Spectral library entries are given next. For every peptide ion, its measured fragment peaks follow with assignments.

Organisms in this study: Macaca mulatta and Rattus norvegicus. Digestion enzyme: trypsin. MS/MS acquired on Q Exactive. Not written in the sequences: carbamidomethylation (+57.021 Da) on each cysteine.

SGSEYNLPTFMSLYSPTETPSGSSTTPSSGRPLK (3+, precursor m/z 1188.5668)
278.11	15	int(YN)
325.11	9	?
328.16	9	int(PTF-H2O)
343.12	26	b4-H2O
346.18	14	int(PTF)
357.25	8	y3
361.13	17	b4
391.20	8	int(YNL)
429.20	15	int(PTET)
477.22	12	int(PTFM)
496.20	10	a5
506.19	15	b5-H2O
510.27	9	?
524.20	12	b5
546.23	10	?
564.25	12	int(PTFMS)
570.37	8	y5
593.21	8	?
603.20	21	?
620.23	12	b6-H2O
621.21	32	b6-NH3
638.24	16	b6
649.34	7	?
659.32	18	?
677.33	16	int(PTFMSL)
698.27	10	?
706.30	18	?
716.29	22	?
723.33	9	a7
729.88	22	y15²⁺
733.31	21	b7-H2O
734.30	34	b7-NH3
751.32	58	b7
780.40	9	y16²⁺
812.39	7	?
822.38	9	?
840.39	16	?
841.49	68	y8
909.41	11	?
927.42	14	?
942.54	14	y9
943.97	22	y19²⁺
987.49	18	y20²⁺
1043.58	8	y10
1069.52	15	?
1130.62	11	y11
1169.08	13	y23²⁺
1217.64	7	y12
1234.60	9	y24²⁺
1274.67	13	y13
1308.63	8	?
1355.62	10	?
1398.18	14	y27-H2O²⁺
1407.18	83	y27²⁺
1458.75	100	y15
1463.73	10	y28²⁺
1521.25	14	?
1559.80	32	y16
1688.84	9	y17
1869.93	7	y19-NH3
1886.95	80	y19
1973.98	56	y20
1976.93	7	?
2137.04	25	y21
Match confidence: confident, 99%

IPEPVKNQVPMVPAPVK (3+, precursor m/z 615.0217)
129.07	15	?
129.10	36	y1-H2O
130.09	8	y1-NH3
136.06	8	?
136.07	10	?
137.01	7	?
141.10	4	?
147.08	4	?
147.11	22	y1
159.09	45	?
169.10	8	?
169.13	8	?
173.13	6	?
175.12	12	?
183.15	14	a2
187.09	7	?
197.13	8	?
199.11	21	?
201.10	8	?
201.12	7	?
211.14	11	b2
226.12	12	?
227.10	37	?
229.10	15	?
240.10	23	?
258.11	27	?
325.22	5	y3-H2O
328.17	7	int(VPM)
329.13	4	?
340.19	12	b3
343.23	25	y3
354.18	7	?
365.21	7	int(VPAP)
389.13	7	?
393.71	15	?
419.75	12	y8²⁺
423.22	8	int(PEPV)
426.17	7	?
432.75	11	?
458.29	11	?
489.28	10	?
489.80	5	?
496.26	6	int(PMVPA)
511.32	58	y5
536.31	12	b5
561.31	14	?
597.30	9	?
610.39	9	y6
636.34	4	?
637.35	13	?
638.39	10	?
666.39	11	int(PVKNQV)
676.37	7	?
689.35	7	?
741.42	11	y7
752.43	10	y14²⁺
786.41	79	?
799.37	9	?
800.37	11	?
838.48	100	y8
892.48	4	?
906.50	11	b8
972.50	18	?
1005.56	7	b9
Match confidence: confident, 99%

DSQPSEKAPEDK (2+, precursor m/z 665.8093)
101.07	84	imm Q
105.07	2	?
110.07	2	?
112.05	44	?
112.09	9	?
115.09	3	?
129.10	33	y1-H2O
130.08	13	y1-NH3
136.06	16	?
147.11	18	y1
150.08	2	?
152.06	15	?
157.06	4	?
175.07	13	a2
175.12	4	?
185.05	22	b2-H2O
198.09	3	int(SQ-H2O)
202.08	12	?
203.06	17	b2
216.10	7	int(SQ)
218.15	2	?
220.09	6	?
226.08	3	?
234.14	2	?
240.13	4	?
244.13	3	y2-H2O
262.14	37	y2
288.12	3	?
296.09	2	?
296.12	3	int(PSE-H2O)
306.05	8	?
313.11	31	b3-H2O
314.13	7	int(PSE)
331.12	11	b3
342.13	2	int(PED)
420.07	2	?
442.23	16	int(PSEK)
452.22	4	y8²⁺
488.23	58	y4
495.25	8	?
500.75	28	y9²⁺
513.26	22	int(PSEKA)
541.26	2	y5-H2O
555.77	10	y10-H2O²⁺
556.08	2	?
556.27	12	y10-NH3²⁺
559.27	24	y5
567.21	3	?
568.30	6	?
608.28	3	y11²⁺
616.29	8	?
617.28	6	?
624.30	3	?
687.36	13	y6
739.35	10	?
816.40	6	y7
843.37	13	b8
846.17	2	?
854.39	13	?
855.37	2	?
903.43	13	y8
982.47	10	y9-H2O
1000.49	100	y9
1069.46	4	b10
Match confidence: confident, 99%

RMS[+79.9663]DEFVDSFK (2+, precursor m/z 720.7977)
102.06	6	imm E
110.07	3	?
112.09	4	imm R-NH3
120.08	42	imm F
129.10	42	y1-H2O
130.09	27	y1-NH3
136.08	10	?
147.11	47	y1
159.09	3	?
187.11	9	int(VD-CO)
207.11	6	?
215.10	6	int(VD)
223.11	4	?
258.14	3	?
276.17	3	y2-H2O
288.15	11	b2
294.18	19	y2
333.18	5	?
341.22	3	?
357.17	10	b3-H3PO4
381.21	34	y3
412.24	3	?
434.22	5	?
472.20	17	b4-H3PO4
496.24	15	y4
516.21	5	?
570.17	5	b4
595.31	3	y5
601.24	7	b5-H3PO4
622.38	15	?
647.32	4	?
662.80	14	?
663.29	15	?
671.81	100	p-H3PO4²⁺
678.35	12	?
680.81	14	?
699.21	6	b5
702.34	4	?
711.82	3	?
734.34	4	?
742.38	4	y6
748.30	12	b6-H3PO4
762.34	14	?
819.39	6	?
846.28	11	b6
847.37	9	b7-H3PO4
871.42	8	y7
944.38	3	?
945.36	10	b7
962.40	35	b8-H3PO4
980.41	6	?
986.44	5	y8
1006.45	4	?
1021.43	3	?
1031.42	9	?
1032.41	6	?
1049.43	17	b9-H3PO4
1060.38	8	b8
1129.39	7	b9-H2O
1168.50	9	?
1178.48	4	?
1186.49	3	y10-H3PO4
1196.50	11	b10-H3PO4
1214.50	5	?
Match confidence: confident, 99%

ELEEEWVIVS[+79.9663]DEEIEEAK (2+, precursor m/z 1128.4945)
167.08	21	?
168.06	27	?
169.10	11	?
171.07	25	?
175.12	44	?
183.15	20	?
185.09	24	?
186.07	36	?
197.13	27	?
199.11	29	?
201.09	23	?
201.12	20	y2-NH3
204.08	62	?
213.08	39	?
215.14	21	a2
225.12	17	b2-H2O
226.12	22	?
227.10	62	?
241.08	33	?
243.13	24	b2
259.09	52	?
272.12	11	?
312.05	11	?
316.15	32	?
326.17	25	?
330.06	19	?
354.16	11	b3-H2O
355.16	20	?
366.14	16	?
369.22	25	?
370.12	26	int(EEE-H2O)
372.17	17	b3
388.13	19	int(EEE)
459.26	22	?
461.20	18	?
473.22	30	a4
476.23	28	y4
482.31	22	?
483.21	21	b4-H2O
501.21	11	b4
589.32	17	y5
616.29	11	?
699.32	11	?
770.41	27	?
816.34	24	b6
897.41	20	?
915.41	40	?
916.42	43	?
1021.93	17	?
1028.49	19	b8
1030.45	34	?
1031.44	48	y9-H3PO4
1079.44	34	?
1104.49	11	?
1130.51	87	y10-H3PO4
1210.61	19	?
1211.65	32	?
1243.60	100	y11-H3PO4
1341.57	21	y11
1342.65	67	y12-H3PO4
1440.77	34	?
1441.75	19	?
1528.73	34	y13-H3PO4
1539.84	21	?
Match confidence: confident, 98%